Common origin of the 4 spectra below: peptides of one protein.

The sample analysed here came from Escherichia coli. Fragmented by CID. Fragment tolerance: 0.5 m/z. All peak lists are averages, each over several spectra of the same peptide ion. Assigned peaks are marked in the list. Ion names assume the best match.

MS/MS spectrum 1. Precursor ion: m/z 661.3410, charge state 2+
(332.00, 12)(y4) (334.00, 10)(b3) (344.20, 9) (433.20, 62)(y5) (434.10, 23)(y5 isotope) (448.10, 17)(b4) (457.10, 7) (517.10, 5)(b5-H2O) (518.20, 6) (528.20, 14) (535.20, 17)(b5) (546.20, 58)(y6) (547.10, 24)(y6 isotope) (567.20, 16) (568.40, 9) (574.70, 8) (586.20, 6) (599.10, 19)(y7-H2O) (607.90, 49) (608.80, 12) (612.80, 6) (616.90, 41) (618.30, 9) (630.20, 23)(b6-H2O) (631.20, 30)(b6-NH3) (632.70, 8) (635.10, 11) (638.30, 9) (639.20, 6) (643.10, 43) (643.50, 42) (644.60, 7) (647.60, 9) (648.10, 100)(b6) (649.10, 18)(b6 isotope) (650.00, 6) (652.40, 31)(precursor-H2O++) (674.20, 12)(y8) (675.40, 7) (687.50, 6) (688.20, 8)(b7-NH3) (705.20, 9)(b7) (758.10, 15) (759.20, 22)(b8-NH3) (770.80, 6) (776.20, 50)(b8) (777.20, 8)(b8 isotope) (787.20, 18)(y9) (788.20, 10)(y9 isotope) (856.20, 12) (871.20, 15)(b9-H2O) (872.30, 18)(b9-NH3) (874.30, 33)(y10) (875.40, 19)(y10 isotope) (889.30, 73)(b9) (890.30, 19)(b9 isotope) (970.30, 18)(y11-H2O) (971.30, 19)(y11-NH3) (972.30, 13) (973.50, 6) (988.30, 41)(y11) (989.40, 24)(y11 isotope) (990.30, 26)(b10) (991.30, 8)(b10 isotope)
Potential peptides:
* GYINSLGALTGGQA: 99%

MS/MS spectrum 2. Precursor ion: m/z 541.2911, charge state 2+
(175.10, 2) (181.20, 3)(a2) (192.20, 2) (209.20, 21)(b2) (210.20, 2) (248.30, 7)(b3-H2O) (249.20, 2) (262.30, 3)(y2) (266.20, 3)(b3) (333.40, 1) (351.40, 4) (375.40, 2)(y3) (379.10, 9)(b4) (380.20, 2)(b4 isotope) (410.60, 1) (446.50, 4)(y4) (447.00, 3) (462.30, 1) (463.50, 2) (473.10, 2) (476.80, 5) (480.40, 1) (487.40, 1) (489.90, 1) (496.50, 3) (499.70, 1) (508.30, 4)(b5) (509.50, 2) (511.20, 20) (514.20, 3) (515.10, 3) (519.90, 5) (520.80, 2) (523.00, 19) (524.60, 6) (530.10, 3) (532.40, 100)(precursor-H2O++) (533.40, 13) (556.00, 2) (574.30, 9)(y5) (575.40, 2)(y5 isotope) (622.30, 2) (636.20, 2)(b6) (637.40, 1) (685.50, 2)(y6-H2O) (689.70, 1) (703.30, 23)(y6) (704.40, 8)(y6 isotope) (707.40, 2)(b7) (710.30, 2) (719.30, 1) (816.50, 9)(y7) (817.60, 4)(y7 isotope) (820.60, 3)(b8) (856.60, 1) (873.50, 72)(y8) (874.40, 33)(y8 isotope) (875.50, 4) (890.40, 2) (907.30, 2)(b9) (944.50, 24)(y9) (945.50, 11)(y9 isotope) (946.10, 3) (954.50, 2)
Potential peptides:
* HAGIEQAISR: 99%

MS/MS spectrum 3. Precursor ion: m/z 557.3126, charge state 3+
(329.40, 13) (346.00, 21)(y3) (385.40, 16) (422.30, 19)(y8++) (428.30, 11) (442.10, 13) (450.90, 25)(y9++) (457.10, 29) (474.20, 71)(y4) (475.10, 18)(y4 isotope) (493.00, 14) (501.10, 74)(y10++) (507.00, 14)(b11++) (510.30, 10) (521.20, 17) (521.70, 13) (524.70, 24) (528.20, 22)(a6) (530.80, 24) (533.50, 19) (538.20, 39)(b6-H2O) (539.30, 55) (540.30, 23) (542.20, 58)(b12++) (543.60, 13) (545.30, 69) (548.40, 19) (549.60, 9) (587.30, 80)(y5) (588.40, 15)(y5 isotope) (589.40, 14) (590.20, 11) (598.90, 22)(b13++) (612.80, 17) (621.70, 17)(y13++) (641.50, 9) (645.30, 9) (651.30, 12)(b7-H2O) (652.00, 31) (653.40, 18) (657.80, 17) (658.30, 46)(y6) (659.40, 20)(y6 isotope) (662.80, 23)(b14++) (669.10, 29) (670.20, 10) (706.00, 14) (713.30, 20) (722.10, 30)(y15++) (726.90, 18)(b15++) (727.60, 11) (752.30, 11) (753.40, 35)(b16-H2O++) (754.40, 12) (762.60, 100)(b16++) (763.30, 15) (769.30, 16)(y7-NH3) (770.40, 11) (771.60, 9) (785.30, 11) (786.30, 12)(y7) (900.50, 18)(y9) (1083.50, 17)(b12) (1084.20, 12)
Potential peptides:
* INSLGALTGGQALQQAK: 99%

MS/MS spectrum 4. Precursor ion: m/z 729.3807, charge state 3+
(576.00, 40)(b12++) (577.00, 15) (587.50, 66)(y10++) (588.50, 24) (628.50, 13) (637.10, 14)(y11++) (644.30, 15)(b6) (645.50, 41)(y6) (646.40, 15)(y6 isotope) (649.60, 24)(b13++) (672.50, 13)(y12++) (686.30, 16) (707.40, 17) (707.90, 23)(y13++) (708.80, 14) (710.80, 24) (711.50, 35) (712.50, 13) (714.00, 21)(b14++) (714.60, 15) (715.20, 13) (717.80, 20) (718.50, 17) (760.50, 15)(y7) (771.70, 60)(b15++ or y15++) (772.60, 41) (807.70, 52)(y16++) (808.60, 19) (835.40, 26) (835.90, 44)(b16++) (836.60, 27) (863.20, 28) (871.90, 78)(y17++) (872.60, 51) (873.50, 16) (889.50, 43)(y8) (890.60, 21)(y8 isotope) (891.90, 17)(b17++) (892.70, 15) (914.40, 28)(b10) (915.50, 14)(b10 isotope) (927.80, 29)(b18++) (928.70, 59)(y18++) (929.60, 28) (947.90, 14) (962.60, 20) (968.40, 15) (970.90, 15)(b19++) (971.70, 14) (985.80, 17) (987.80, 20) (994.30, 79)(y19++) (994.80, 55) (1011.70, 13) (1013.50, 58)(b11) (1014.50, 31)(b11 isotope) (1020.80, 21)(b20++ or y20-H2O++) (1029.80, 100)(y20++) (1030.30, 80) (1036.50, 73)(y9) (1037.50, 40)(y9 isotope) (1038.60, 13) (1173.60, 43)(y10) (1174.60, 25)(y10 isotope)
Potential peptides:
* KAMIEAGAAAVHFEDQLASVK: 99%

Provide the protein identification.
Isocitrate lyase (aceA, P0A9G6).

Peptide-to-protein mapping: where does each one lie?
GYINSLGALTGGQA (64-77), INSLGALTGGQALQQAK (66-82), KAMIEAGAAAVHFEDQLASVK (173-193), HAGIEQAISR (266-275).

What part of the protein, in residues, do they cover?
Coverage = 50/434 residues = 12%.